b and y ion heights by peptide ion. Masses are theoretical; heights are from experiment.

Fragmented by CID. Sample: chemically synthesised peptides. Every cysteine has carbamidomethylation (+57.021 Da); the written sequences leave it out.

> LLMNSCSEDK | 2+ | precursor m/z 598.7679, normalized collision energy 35
227.175:24 <b(2)>
262.140:6 <y(2)>
358.216:5 <b(3)>
391.182:4 <y(3)>
420.164:1 <y(7)^2>
472.259:6 <b(4)>
478.214:9 <y(4)>
485.684:37 <y(8)^2>
542.226:17 <y(9)^2>
559.291:14 <b(5)>
638.245:12 <y(5)>
719.321:18 <b(6)>
725.277:20 <y(6)>
806.354:2 <b(7)>
839.320:34 <y(7)>
935.396:5 <b(8)>
970.360:100 <y(8)>
1050.423:14 <b(9)>
1083.445:5 <y(9)>

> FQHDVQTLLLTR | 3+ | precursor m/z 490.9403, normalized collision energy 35
175.119:3 <y(1)>
195.129:1 <y(3)^2>
207.100:1 <b(3)^2>
251.671:4 <y(4)^2>
276.134:22 <b(2)>
276.167:22 <y(2)>
308.213:6 <y(5)^2>
314.148:1 <b(5)^2>
358.737:5 <y(6)^2>
378.177:18 <b(6)^2>
389.251:64 <y(3)>
413.193:1 <b(3)>
422.766:5 <y(7)^2>
428.701:13 <b(7)^2>
472.300:24 <y(8)^2>
485.243:100 <b(8)^2>
502.335:97 <y(4)>
528.220:10 <b(4)>
529.814:1 <y(9)^2>
541.785:38 <b(9)^2>
598.327:19 <b(10)^2>
598.343:19 <y(10)^2>
615.419:15 <y(5)>
627.289:6 <b(5)>
648.851:4 <b(11)^2>
662.373:1 <y(11)^2>
716.466:20 <y(6)>
755.347:8 <b(6)>
844.525:1 <y(7)>
856.395:5 <b(7)>
969.479:4 <b(8)>
1058.620:1 <y(9)>
1082.563:1 <b(9)>

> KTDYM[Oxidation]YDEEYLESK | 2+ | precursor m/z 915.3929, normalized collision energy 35
345.177:30 <b(3)>
363.187:10 <y(3)>
449.214:1 <y(7)^2>
467.187:1 <b(7)^2>
476.271:15 <y(4)>
508.240:9 <b(4)>
588.259:1 <y(9)^2>
596.229:1 <b(9)^2>
639.335:34 <y(5)>
655.276:7 <b(5)>
661.776:2 <y(10)^2>
677.761:4 <b(10)^2>
734.303:3 <b(11)^2>
743.308:6 <y(11)^2>
768.377:20 <y(6)>
798.824:4 <b(12)^2>
800.822:5 <y(12)^2>
818.339:11 <b(6)>
842.340:4 <b(13)^2>
851.345:23 <y(13)^2>
897.420:100 <y(7)>
933.366:32 <b(7)>
1012.447:32 <y(8)>
1062.408:10 <b(8)>
1175.510:44 <y(9)>
1191.451:26 <b(9)>
1322.546:22 <y(10)>
1354.514:26 <b(10)>
1467.598:25 <b(11)>
1485.609:33 <y(11)>
1596.641:49 <b(12)>
1600.636:19 <y(12)>
1683.673:16 <b(13)>
1701.684:28 <y(13)>

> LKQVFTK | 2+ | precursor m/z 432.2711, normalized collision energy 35
147.113:3 <y(1)>
235.160:1 <b(4)^2>
242.186:18 <b(2)>
248.160:5 <y(2)>
308.694:1 <b(5)^2>
311.682:1 <y(5)^2>
359.218:1 <b(6)^2>
370.245:8 <b(3)>
375.729:29 <y(6)^2>
395.229:13 <y(3)>
469.313:4 <b(4)>
494.297:17 <y(4)>
616.382:4 <b(5)>
622.356:100 <y(5)>
717.429:6 <b(6)>
750.451:8 <y(6)>

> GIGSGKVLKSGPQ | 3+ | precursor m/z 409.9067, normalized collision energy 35
147.076:1 <y(1)>
171.113:9 <b(2)>
228.134:1 <b(3)>
244.129:1 <y(2)>
250.645:1 <b(6)^2>
258.642:1 <y(5)^2>
300.179:1 <b(7)^2>
301.151:1 <y(3)>
315.166:1 <b(4)>
315.184:1 <y(6)^2>
356.721:1 <b(8)^2>
364.719:1 <y(7)^2>
372.188:1 <b(5)>
388.183:1 <y(4)>
420.769:1 <b(9)^2>
457.277:2 <y(9)^2>
492.795:1 <b(11)^2>
500.283:1 <b(6)>
500.793:3 <y(10)^2>
516.278:1 <y(5)>
529.304:100 <y(11)^2>
541.322:1 <b(12)^2>
599.351:1 <b(7)>
629.362:1 <y(6)>
712.435:1 <b(8)>
728.430:1 <y(7)>
913.547:1 <y(9)>

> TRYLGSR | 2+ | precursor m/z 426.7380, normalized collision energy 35
175.119:45 <y(1)>
258.156:26 <b(2)>
262.151:12 <y(2)>
296.166:4 <b(5)^2>
298.164:11 <y(5)^2>
319.172:27 <y(3)>
376.214:36 <y(6)^2>
421.219:70 <b(3)>
432.257:25 <y(4)>
534.303:35 <b(4)>
591.325:21 <b(5)>
595.320:100 <y(5)>
678.357:36 <b(6)>
751.421:1 <y(6)>

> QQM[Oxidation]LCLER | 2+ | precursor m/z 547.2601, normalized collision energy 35
175.119:15 <y(1)>
257.124:4 <b(2)>
289.142:1 <y(4)^2>
304.162:38 <y(2)>
404.160:2 <b(3)>
417.246:50 <y(3)>
419.202:25 <y(6)^2>
483.231:4 <y(7)^2>
517.244:15 <b(4)>
577.276:100 <y(4)>
677.275:1 <b(5)>
690.360:40 <y(5)>
790.359:1 <b(6)>
837.396:19 <y(6)>
919.401:5 <b(7)>

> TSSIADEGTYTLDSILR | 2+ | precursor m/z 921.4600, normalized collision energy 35
276.119:1 <b(3)>
288.203:5 <y(2)>
389.203:2 <b(4)>
401.287:4 <y(3)>
460.240:5 <b(5)>
488.319:24 <y(4)>
541.298:1 <y(9)^2>
575.267:7 <b(6)>
603.346:38 <y(5)>
634.330:1 <y(11)^2>
704.310:9 <b(7)>
716.430:31 <y(6)>
727.362:4 <y(13)^2>
761.331:4 <b(8)>
783.904:13 <y(14)^2>
817.478:74 <y(7)>
827.420:10 <y(15)^2>
862.379:12 <b(9)>
870.936:1 <y(16)^2>
980.541:62 <y(8)>
1025.442:10 <b(10)>
1081.589:30 <y(9)>
1126.490:7 <b(11)>
1138.610:100 <y(10)>
1239.574:6 <b(12)>
1267.653:36 <y(11)>
1354.601:11 <b(13)>
1382.680:53 <y(12)>
1441.633:2 <b(14)>
1453.717:46 <y(13)>
1554.717:2 <b(15)>
1566.801:2 <y(14)>
1653.833:1 <y(15)>
1667.801:3 <b(16)>
1740.865:1 <y(16)>

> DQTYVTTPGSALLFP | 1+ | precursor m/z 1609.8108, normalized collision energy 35
607.272:2 <b(5)>
704.398:2 <y(7)>
801.451:15 <y(8)>
906.420:1 <b(8)>
1003.546:4 <y(10)>
1050.474:2 <b(10)>
1234.595:9 <b(12)>
1347.679:25 <b(13)>
1366.725:2 <y(13)>
1494.747:100 <b(14)>
1494.784:100 <y(14)>

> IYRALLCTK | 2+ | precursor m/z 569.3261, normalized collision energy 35
248.160:24 <y(2)>
261.141:1 <y(4)^2>
277.155:4 <b(2)>
309.192:8 <b(5)^2>
353.202:2 <y(6)^2>
365.734:4 <b(6)^2>
408.191:43 <y(3)>
431.252:12 <y(7)^2>
433.256:20 <b(3)>
496.273:5 <b(8)^2>
504.293:18 <b(4)>
512.784:33 <y(8)^2>
521.275:36 <y(4)>
617.377:43 <b(5)>
634.359:11 <y(5)>
705.396:26 <y(6)>
730.461:100 <b(6)>
861.497:14 <y(7)>
890.492:60 <b(7)>
991.539:53 <b(8)>
1024.561:4 <y(8)>

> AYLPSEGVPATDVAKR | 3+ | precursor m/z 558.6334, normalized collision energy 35
175.119:1 <y(1)>
235.108:10 <b(2)>
237.163:1 <y(4)^2>
294.677:1 <y(5)^2>
303.214:2 <y(2)>
345.201:1 <y(6)^2>
348.192:11 <b(3)>
374.251:1 <y(3)>
429.246:1 <y(8)^2>
445.245:1 <b(4)>
473.319:1 <y(4)>
478.780:1 <y(9)^2>
507.291:1 <y(10)^2>
532.277:1 <b(5)>
571.812:1 <y(11)^2>
588.346:1 <y(5)>
615.328:1 <y(12)^2>
661.319:1 <b(6)>
663.854:100 <y(13)^2>
689.394:1 <y(6)>
718.341:1 <b(7)>
720.396:24 <y(14)^2>
750.391:1 <b(15)^2>
760.431:1 <y(7)>
801.928:1 <y(15)^2>
817.409:1 <b(8)>
857.484:1 <y(8)>
914.462:1 <b(9)>
956.552:1 <y(9)>
985.499:1 <b(10)>
1013.574:1 <y(10)>

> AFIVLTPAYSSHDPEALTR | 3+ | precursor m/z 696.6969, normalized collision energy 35
195.129:1 <y(3)^2>
219.113:6 <b(2)>
276.167:1 <y(2)>
295.169:1 <y(5)^2>
332.197:14 <b(3)>
389.251:1 <y(3)>
401.209:19 <y(7)^2>
431.265:14 <b(4)>
460.288:4 <y(4)>
469.738:3 <y(8)^2>
513.254:2 <y(9)^2>
544.349:50 <b(5)>
589.330:11 <y(5)>
638.302:11 <y(11)^2>
644.340:86 <b(12)^2>
645.397:56 <b(6)>
686.383:13 <y(6)>
701.854:1 <b(13)^2>
722.347:44 <y(13)^2>
742.450:4 <b(7)>
750.380:8 <b(14)^2>
772.871:90 <y(14)^2>
801.410:32 <y(7)>
813.487:3 <b(8)>
829.413:99 <y(15)^2>
850.420:8 <b(16)^2>
878.947:100 <y(16)^2>
935.489:96 <y(17)^2>
938.469:7 <y(8)>
957.486:12 <b(18)^2>
976.550:1 <b(9)>
1025.501:1 <y(9)>
1112.533:1 <y(10)>
1150.614:1 <b(11)>
1275.596:1 <y(11)>
1287.673:4 <b(12)>
1346.634:1 <y(12)>
1628.796:1 <b(15)>

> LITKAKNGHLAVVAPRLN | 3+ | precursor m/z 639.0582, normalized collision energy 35
227.175:7 <b(2)>
246.145:1 <y(2)>
264.181:1 <b(5)^2>
328.223:3 <b(3)>
328.229:3 <b(6)^2>
335.206:1 <y(6)^2>
385.250:2 <b(7)^2>
402.246:2 <y(3)>
420.259:2 <y(8)^2>
456.318:4 <b(4)>
482.290:27 <b(9)^2>
499.299:35 <y(4)>
527.355:10 <b(5)>
538.832:65 <b(10)^2>
545.330:7 <y(10)^2>
570.336:39 <y(5)>
573.841:9 <y(11)^2>
574.351:60 <b(11)^2>
623.885:100 <b(12)^2>
630.862:17 <y(12)^2>
655.450:5 <b(6)>
669.404:60 <y(6)>
673.419:40 <b(13)^2>
694.910:9 <y(13)^2>
708.938:50 <b(14)^2>
730.428:26 <y(14)^2>
757.464:5 <b(15)^2>
768.473:45 <y(7)>
769.493:25 <b(7)>
794.476:15 <y(15)^2>
826.515:9 <b(8)>
835.515:12 <b(16)^2>
839.510:49 <y(8)>
845.000:32 <y(16)^2>
892.057:22 <b(17)^2>
901.542:7 <y(17)^2>
952.594:11 <y(9)>
963.573:5 <b(9)>
1076.657:2 <b(10)>
1089.653:1 <y(10)>
1146.674:1 <y(11)>
1147.695:1 <b(11)>
1260.717:1 <y(12)>
1388.812:1 <y(13)>

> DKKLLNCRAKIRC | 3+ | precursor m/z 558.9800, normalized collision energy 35
168.078:1 <y(2)^2>
179.048:5 <y(1)>
224.620:1 <y(3)^2>
243.158:1 <b(4)^2>
244.129:4 <b(2)>
324.187:1 <y(5)^2>
335.150:1 <y(2)>
372.224:2 <b(3)>
402.237:4 <y(6)^2>
436.737:1 <b(7)^2>
448.234:1 <y(3)>
482.252:4 <y(7)^2>
485.308:9 <b(4)>
539.274:17 <y(8)^2>
550.306:8 <b(9)^2>
576.329:2 <y(4)>
595.816:16 <y(9)^2>
598.392:3 <b(5)>
614.353:2 <b(10)^2>
647.366:4 <y(5)>
652.358:73 <y(10)^2>
670.895:5 <b(11)^2>
712.435:1 <b(6)>
716.405:100 <y(11)^2>
748.946:6 <b(12)^2>
780.453:1 <y(12)^2>
803.467:1 <y(6)>
872.466:1 <b(7)>
963.497:1 <y(7)>
1077.540:1 <y(8)>
1099.604:1 <b(9)>
1190.625:1 <y(9)>